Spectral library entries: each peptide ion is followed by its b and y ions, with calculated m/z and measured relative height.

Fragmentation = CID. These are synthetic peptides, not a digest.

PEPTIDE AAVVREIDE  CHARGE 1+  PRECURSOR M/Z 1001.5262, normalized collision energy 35
497.319	40	b5
626.362	30	b6
739.446	30	b7
854.473	999	b8

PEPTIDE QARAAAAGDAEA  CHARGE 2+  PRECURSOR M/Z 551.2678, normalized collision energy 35
219.098	40	y2
290.135	20	y3
405.162	20	y4
406.704	50	b9(2+)
427.241	30	b4
442.223	240	b10(2+)
462.183	90	y5
487.239	40	y11(2+)
498.278	360	b5
506.744	999	b11(2+)
533.220	739	y6
569.315	170	b6
604.257	40	y7
640.353	90	b7
812.401	90	b9
883.438	170	b10

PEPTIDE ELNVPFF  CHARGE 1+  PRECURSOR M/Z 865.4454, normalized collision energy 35
313.155	40	y2
357.177	100	b3
410.207	999	y3
456.245	340	b4
509.276	40	y4
553.298	30	b5
623.319	20	y5
700.366	160	b6

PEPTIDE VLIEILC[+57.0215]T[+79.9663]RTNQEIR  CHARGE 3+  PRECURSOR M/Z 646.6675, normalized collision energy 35
213.160	180	b2
288.203	50	y2
326.244	100	b3
380.701	10	y6(2+)
417.246	40	y3
455.286	110	b4
458.752	70	y7(2+)
545.304	90	y4
549.259	70	y8(2+)
568.370	180	b5
589.804	110	b9(2+)
629.274	460	y9(2+)
640.328	80	b10(2+)
659.347	110	y5
681.455	80	b6
685.816	500	y10(2+)
697.349	40	b11(2+)
742.358	200	y11(2+)
760.395	20	y6
761.378	50	b12(2+)
806.879	529	y12(2+)
825.900	50	b13(2+)
841.485	30	b7
863.421	999	y13(2+)
882.442	30	b14(2+)
916.496	20	y7
919.963	160	y14(2+)
1279.648	10	b10

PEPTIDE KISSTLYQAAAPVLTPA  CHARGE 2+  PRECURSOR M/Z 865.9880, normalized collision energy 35
288.155	100	y3
401.239	20	y4
567.811	10	b11(2+)
597.361	529	y6
630.382	80	b6
665.872	60	b13(2+)
668.398	380	y7
722.414	100	b14(2+)
739.435	100	y8
772.938	999	b15(2+)
793.445	180	b7
810.472	140	y9
821.464	230	b16(2+)
921.504	170	b8
938.531	70	y10
992.541	190	b9
1063.578	470	b10
1101.594	70	y11
1134.615	789	b11
1231.668	20	b12
1315.726	10	y13
1330.737	190	b13
1443.821	260	b14
1544.868	739	b15

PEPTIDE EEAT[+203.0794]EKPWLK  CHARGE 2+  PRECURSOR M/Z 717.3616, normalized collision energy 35
259.092	50	b2
260.197	120	y2
330.130	90	b3
400.737	20	y6(2+)
446.276	40	y3
543.329	999	y4
587.767	60	b8(2+)
588.319	709	y8(2+)
634.257	40	b4
644.309	50	b9(2+)
652.840	509	y9(2+)
671.424	799	y5
763.299	40	b5
800.466	360	y6
891.394	20	b6
988.447	10	b7
1104.594	80	y7
1174.526	20	b8
1175.631	160	y8
1287.610	110	b9
1304.673	10	y9

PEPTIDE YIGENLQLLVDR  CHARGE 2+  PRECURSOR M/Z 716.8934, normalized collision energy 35
277.155	120	b2
290.146	130	y2
334.176	30	b3
389.214	250	y3
463.219	50	b4
485.788	20	y8(2+)
502.298	290	y4
577.262	50	b5
578.820	60	y10(2+)
615.382	310	y5
635.362	100	y11(2+)
690.346	110	b6
743.441	330	y6
818.404	90	b7
856.525	160	y7
931.488	120	b8
970.568	300	y8
1044.572	110	b9
1099.611	70	y9
1143.641	90	b10
1156.632	999	y10
1258.668	30	b11

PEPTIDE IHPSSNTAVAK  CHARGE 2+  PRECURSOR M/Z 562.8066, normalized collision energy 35
251.150	509	b2
437.735	30	y9(2+)
506.265	80	y10(2+)
777.410	10	y8
874.463	999	y9